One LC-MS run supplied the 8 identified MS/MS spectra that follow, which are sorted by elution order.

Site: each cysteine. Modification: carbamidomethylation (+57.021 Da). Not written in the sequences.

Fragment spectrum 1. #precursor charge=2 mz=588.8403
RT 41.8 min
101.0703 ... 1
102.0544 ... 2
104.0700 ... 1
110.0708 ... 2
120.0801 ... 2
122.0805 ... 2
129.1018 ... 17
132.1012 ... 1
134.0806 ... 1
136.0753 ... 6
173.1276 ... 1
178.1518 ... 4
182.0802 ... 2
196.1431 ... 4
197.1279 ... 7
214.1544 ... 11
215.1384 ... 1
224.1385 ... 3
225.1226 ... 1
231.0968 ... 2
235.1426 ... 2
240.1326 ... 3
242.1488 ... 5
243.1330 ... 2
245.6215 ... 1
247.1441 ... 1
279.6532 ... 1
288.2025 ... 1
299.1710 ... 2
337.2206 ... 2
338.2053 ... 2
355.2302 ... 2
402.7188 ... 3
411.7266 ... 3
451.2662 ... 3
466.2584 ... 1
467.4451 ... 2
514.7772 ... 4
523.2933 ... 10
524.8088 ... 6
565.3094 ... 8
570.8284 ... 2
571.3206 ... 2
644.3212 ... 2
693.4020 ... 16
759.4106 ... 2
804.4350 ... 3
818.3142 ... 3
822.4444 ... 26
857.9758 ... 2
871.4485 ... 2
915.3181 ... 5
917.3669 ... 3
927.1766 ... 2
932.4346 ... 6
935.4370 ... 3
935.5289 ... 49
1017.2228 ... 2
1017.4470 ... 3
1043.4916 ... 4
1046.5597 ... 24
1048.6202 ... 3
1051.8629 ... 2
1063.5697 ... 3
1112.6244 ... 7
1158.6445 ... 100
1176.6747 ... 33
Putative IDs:
1) QLLEKNYRI (prob. 99%)
Explained intensity: 46%
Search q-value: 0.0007
Annotation: a1 (101.0703) | Imm-E (102.0544) | y1 (132.1012) | Imm-Y (136.0753) | a2 (214.1544) | b2-H2O (224.1385) | b2-NH3 (225.1226) | b2 (242.1488) | y2 (288.2025) | b3-H2O (337.2206) | b3-NH3 (338.2053) | b3 (355.2302) | y6-H2O++ (402.7188) | y6++ (411.7266) | y3 (451.2662) | b4-H2O (466.2584) | b8-NH3++ (514.7772) | b8++ (523.2933) | y8++ (524.8088) | y4 (565.3094) | y5 (693.4020) | y6-H2O (804.4350) | y6 (822.4444) | y7 (935.5289) | y8 (1048.6202) | prec (1176.6747)

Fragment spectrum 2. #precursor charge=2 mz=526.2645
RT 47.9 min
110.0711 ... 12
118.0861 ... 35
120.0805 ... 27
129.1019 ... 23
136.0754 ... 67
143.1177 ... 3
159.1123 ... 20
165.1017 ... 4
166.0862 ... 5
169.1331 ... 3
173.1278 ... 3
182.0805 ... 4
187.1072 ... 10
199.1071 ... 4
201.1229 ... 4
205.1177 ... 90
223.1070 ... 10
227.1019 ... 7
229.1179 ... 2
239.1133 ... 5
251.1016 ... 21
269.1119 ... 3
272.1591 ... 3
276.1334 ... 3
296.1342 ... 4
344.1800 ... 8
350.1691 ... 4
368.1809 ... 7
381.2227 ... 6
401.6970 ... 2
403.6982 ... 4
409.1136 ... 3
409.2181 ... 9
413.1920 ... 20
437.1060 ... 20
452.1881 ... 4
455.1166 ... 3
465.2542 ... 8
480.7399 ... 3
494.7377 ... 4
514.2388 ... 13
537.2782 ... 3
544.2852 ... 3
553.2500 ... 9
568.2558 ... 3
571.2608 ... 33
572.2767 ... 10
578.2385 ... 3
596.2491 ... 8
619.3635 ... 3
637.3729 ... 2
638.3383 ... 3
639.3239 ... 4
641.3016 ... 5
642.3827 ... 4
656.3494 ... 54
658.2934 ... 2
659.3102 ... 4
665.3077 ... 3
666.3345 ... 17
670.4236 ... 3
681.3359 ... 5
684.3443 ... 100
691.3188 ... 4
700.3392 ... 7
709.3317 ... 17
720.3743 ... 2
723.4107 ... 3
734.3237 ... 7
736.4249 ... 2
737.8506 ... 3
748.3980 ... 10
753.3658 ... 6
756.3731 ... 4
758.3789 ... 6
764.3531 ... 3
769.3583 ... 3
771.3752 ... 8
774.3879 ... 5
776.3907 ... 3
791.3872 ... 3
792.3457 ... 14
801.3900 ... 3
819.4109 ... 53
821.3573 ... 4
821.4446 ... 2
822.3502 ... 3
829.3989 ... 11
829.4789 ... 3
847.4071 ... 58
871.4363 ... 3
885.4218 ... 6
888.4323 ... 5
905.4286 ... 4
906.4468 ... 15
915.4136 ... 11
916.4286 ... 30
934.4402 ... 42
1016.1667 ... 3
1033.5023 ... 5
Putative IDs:
1) FQHTGIYSV (prob. 99%)
Explained intensity: 68%
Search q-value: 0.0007
Annotation: Imm-H (110.0711) | y1 (118.0861) | Imm-F (120.0805) | Imm-Y (136.0754) | y2-H2O (187.1072) | y2 (205.1177) | int YS-CO (223.1070) | int HT (239.1133) | int YS (251.1016) | int TGI (272.1591) | b2 (276.1334) | int HTG (296.1342) | y3-H2O (350.1691) | y3 (368.1809) | int HTGI (409.2181) | b3 (413.1920) | b4 (514.2388) | b5-H2O (553.2500) | b5 (571.2608) | a6 (656.3494) | b6-H2O (666.3345) | b6 (684.3443) | y7-H2O (758.3789) | y7 (776.3907) | a7 (819.4109) | b7-H2O (829.3989) | b7 (847.4071) | a8 (906.4468) | b8-H2O (916.4286) | b8 (934.4402)

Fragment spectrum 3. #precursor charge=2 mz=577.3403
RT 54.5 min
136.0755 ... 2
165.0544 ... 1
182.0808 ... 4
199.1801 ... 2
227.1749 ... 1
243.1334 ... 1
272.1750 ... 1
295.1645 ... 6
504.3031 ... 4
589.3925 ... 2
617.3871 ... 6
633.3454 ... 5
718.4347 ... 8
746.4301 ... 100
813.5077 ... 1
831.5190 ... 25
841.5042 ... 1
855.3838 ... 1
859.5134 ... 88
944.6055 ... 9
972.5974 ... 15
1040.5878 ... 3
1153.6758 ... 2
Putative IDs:
1) LPRHLEIIY (prob. 99%)
Explained intensity: 98%
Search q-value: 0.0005
Annotation: Imm-Y (136.0755) | y1 (182.0808) | int II-CO (199.1801) | int II (227.1749) | int LE (243.1334) | y2 (295.1645) | b4 (504.3031) | a5 (589.3925) | b5 (617.3871) | int PRHLE (633.3454) | a6 (718.4347) | b6 (746.4301) | a7 (831.5190) | b7-H2O (841.5042) | b7 (859.5134) | a8 (944.6055) | b8 (972.5974) | y8 (1040.5878) | prec (1153.6758)

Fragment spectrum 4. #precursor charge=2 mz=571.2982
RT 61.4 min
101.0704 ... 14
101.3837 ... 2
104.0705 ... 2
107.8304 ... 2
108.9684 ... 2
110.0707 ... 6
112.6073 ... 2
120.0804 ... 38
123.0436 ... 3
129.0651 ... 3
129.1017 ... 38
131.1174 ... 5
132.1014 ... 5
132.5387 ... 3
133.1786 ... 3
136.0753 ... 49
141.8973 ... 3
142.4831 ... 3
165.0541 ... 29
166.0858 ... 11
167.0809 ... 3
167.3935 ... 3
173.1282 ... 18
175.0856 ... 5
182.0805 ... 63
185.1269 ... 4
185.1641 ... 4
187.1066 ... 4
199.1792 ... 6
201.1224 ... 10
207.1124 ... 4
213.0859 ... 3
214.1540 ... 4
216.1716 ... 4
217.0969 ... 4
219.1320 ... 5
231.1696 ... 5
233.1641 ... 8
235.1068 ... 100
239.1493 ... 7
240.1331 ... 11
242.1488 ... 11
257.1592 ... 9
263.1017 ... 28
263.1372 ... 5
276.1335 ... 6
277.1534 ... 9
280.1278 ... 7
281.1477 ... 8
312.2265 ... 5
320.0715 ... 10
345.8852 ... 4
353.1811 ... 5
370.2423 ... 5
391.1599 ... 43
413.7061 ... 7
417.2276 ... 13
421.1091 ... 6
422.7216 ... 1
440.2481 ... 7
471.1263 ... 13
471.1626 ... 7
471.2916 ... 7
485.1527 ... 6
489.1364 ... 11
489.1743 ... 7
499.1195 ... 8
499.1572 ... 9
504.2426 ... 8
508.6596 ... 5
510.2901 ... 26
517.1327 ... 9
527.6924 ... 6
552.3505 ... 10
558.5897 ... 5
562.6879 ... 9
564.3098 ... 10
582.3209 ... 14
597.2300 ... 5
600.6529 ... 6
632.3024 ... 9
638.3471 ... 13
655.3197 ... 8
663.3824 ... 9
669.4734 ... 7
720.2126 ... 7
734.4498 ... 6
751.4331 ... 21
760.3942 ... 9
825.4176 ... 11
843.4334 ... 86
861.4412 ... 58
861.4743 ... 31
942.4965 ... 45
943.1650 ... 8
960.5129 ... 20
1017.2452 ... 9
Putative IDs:
1) DFQLQKTVY (prob. 99%)
Explained intensity: 61%
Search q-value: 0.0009
Annotation: Imm-Q (101.0704) | Imm-F (120.0804) | Imm-Y (136.0753) | int TV-CO (173.1282) | y1 (182.0805) | int TV (201.1224) | int QL-CO (214.1540) | a2 (235.1068) | int QL (242.1488) | int QK (257.1592) | b2 (263.1017) | y2-H2O (263.1372) | int FQ (276.1335) | y2 (281.1477) | int LQK (370.2423) | b3 (391.1599) | y7++ (440.2481) | int LQKT (471.2916) | b4 (504.2426) | y4 (510.2901) | b5 (632.3024) | y5 (638.3471) | y6 (751.4331) | b6 (760.3942) | b7-H2O (843.4334) | b7 (861.4412) | y7-H2O (861.4743) | b8-H2O (942.4965) | b8 (960.5129)

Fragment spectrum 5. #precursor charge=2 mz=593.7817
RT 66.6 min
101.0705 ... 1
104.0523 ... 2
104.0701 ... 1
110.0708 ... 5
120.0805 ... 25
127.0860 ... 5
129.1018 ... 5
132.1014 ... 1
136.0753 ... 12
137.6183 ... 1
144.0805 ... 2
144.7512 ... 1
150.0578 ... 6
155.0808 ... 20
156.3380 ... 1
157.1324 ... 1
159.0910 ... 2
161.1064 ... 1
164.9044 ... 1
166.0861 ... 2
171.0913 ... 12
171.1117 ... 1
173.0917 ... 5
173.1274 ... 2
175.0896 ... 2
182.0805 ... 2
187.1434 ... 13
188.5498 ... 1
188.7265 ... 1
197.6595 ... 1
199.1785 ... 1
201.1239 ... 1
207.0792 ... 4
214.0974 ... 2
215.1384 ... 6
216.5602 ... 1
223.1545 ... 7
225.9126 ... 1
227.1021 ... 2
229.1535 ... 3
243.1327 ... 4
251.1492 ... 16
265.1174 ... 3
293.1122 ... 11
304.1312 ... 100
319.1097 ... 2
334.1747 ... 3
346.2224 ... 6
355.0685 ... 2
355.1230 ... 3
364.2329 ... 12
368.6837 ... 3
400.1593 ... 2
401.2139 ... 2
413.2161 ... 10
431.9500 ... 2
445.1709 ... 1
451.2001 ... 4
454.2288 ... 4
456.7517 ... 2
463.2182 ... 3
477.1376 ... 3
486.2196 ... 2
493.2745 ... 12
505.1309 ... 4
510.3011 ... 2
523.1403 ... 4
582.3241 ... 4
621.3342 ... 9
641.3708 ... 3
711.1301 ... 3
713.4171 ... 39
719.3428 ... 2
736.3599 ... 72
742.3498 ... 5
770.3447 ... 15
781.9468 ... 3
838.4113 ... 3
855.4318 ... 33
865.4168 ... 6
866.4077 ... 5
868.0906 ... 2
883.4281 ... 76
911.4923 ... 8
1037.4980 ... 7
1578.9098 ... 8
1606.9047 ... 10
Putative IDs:
1) HLIEQDFPGM (prob. 99%)
Explained intensity: 64%
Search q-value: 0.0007
Annotation: Imm-Q (101.0705) | Imm-M (104.0523) | Imm-H (110.0708) | Imm-F (120.0805) | int PG-CO (127.0860) | y1 (150.0578) | int PG (155.0808) | y2 (207.0792) | int IE-CO (215.1384) | a2 (223.1545) | int IE (243.1327) | b2 (251.1492) | y3 (304.1312) | b3-H2O (346.2224) | b3 (364.2329) | b6++ (368.6837) | y4 (451.2001) | int IEQD (486.2196) | b4 (493.2745) | b5 (621.3342) | b6 (736.3599) | a7 (855.4318) | b7-H2O (865.4168) | b7-NH3 (866.4077) | b7 (883.4281) | b9 (1037.4980)

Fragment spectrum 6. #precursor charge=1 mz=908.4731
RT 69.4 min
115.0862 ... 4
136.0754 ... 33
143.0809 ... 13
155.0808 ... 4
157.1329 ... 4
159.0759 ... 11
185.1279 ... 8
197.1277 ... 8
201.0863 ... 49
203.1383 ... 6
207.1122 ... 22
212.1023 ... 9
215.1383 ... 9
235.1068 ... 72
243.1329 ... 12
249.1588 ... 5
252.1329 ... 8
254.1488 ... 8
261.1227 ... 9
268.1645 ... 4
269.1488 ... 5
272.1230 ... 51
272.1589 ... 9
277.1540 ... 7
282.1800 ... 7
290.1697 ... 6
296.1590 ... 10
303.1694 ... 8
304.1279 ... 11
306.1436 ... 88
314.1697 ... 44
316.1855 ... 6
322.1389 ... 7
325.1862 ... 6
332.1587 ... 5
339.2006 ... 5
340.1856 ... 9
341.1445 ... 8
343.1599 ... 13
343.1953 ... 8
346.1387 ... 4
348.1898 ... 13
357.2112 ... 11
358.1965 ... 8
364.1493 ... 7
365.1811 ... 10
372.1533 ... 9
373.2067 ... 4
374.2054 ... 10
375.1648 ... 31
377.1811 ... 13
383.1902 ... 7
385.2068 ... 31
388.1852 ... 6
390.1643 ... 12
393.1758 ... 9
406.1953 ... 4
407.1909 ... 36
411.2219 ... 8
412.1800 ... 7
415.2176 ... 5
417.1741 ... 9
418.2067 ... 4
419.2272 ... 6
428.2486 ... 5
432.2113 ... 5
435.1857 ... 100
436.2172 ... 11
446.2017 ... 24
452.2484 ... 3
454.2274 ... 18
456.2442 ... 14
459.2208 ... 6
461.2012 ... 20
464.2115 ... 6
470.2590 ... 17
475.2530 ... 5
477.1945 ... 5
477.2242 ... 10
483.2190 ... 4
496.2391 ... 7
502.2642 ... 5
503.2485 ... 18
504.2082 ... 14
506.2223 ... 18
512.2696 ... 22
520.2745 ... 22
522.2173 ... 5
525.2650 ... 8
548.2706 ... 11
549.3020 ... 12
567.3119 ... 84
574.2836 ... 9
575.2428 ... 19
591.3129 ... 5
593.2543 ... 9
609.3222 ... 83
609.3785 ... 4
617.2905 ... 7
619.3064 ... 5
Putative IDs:
1) YAAEIASAL (prob. 98%)
Explained intensity: 39%
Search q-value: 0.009
Annotation: Imm-Y (136.0754) | y2-H2O (185.1279) | y2 (203.1383) | a2 (207.1122) | b2 (235.1068) | int AAE (272.1230) | y3-H2O (272.1589) | y3 (290.1697) | int AEI-H2O (296.1590) | b3 (306.1436) | int AEI (314.1697) | y4-H2O (343.1953) | int AAEI (385.2068) | a4 (407.1909) | b4-H2O (417.1741) | b4 (435.1857) | a5 (520.2745) | b5 (548.2706) | a6 (591.3129) | b6 (619.3064)

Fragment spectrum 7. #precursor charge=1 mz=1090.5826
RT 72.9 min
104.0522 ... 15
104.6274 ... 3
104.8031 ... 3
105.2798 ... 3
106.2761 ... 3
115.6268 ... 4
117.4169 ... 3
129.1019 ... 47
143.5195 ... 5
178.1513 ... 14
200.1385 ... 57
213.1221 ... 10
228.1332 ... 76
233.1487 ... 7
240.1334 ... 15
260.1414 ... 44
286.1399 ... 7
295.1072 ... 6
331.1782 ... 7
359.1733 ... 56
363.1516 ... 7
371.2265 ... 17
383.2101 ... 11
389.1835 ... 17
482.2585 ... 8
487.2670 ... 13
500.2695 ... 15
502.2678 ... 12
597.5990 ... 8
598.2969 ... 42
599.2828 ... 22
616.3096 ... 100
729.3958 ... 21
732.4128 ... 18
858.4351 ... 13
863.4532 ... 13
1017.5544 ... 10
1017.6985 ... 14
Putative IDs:
1) NLMKEIETL (prob. 99%)
Explained intensity: 76%
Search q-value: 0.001
Annotation: Imm-M (104.0522) | a2 (200.1385) | b2 (228.1332) | y2 (233.1487) | int MK (260.1414) | a3 (331.1782) | b3 (359.1733) | int KEI (371.2265) | int MKE (389.1835) | b4 (487.2670) | int KEIE (500.2695) | int LMKE (502.2678) | b5-H2O (598.2969) | b5-NH3 (599.2828) | b5 (616.3096) | b6 (729.3958) | y6 (732.4128) | b7 (858.4351) | y7 (863.4532)

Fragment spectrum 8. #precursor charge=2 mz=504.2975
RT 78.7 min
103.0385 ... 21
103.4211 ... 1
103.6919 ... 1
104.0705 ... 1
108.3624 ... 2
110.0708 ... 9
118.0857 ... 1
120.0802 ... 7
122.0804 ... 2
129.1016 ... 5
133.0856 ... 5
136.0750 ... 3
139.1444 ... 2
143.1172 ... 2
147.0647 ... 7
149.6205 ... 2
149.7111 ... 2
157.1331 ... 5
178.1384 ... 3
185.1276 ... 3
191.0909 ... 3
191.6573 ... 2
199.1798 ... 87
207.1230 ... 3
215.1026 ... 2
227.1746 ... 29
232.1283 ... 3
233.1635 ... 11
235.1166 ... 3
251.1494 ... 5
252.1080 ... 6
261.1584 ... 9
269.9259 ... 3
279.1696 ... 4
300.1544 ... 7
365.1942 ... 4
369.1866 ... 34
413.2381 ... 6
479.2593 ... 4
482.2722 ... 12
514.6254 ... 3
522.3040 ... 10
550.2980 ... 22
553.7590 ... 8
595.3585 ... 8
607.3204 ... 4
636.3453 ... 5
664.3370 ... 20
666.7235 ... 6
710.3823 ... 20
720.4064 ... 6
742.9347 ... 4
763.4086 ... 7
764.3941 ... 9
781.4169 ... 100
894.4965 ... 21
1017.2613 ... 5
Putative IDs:
1) LLADLLHNV (prob. 99%)
Explained intensity: 66%
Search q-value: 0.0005
Annotation: Imm-H (110.0708) | y1 (118.0857) | int LA-CO (157.1331) | int LA (185.1276) | a2 (199.1798) | y2-NH3 (215.1026) | b2 (227.1746) | y2 (232.1283) | int LH (251.1494) | int HN (252.1080) | int LAD (300.1544) | int LHN (365.1942) | y3 (369.1866) | b4 (413.2381) | int DLLH (479.2593) | y4 (482.2722) | y5 (595.3585) | y6 (710.3823) | y7-H2O (763.4086) | y7-NH3 (764.3941) | y7 (781.4169) | y8 (894.4965)

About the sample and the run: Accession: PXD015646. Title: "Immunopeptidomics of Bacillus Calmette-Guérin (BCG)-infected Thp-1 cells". PMA-differentiated THP-1 cells infected with BCG-GFP; lysis, immunoprecipitation with W6/32 (HLA class I), acid elution, RP-HPLC cleanup into two pooled fractions (odd/even); nanoLC-MS/MS on Orbitrap Fusion Lumos, HCD, searched with no enzyme specificity. No protease was added before measurement. Analysis was carried out on Orbitrap Fusion Lumos.